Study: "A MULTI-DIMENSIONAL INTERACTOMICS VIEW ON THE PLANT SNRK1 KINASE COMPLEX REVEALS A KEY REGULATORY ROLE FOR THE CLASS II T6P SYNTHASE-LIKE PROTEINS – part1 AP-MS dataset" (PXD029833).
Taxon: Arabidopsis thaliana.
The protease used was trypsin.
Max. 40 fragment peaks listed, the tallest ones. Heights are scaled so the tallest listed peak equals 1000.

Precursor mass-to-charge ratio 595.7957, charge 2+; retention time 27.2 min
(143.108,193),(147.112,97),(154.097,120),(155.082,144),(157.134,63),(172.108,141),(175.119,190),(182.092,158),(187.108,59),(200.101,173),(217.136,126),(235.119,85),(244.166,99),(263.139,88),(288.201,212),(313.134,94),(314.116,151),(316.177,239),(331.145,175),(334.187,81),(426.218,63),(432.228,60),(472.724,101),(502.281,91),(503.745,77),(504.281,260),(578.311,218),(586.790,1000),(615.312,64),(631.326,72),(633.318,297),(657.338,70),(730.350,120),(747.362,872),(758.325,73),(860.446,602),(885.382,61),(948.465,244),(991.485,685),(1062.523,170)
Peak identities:
y(1)	175.12
y(2)	288.20
y(4)	504.28
y(5)	633.32
y(6)	747.36
y(7)	860.45
y(8)	991.49
y(9)	1062.52
b(2)	200.10
b(3)	331.15
y(5)-H2O	615.31
b(2)-H2O	182.09
b(3)-H2O	313.13
b(3)-NH3	314.12
b(4)-H2O	426.22
b(8)-H2O	885.38
a(2)	172.11
prec-H2O(2+)	586.79
Peptide call: QAMLNESEIR [99%]
Chemical formula: C48H83N15O18S
Monoisotopic mass: 1189.5761 Da
Precursor mass error: +0.6 ppm
Explained intensity: 68%
Taxon: Arabidopsis thaliana
Observed mass: 1189.577 Da
Residues the ladder does not order: S7-E8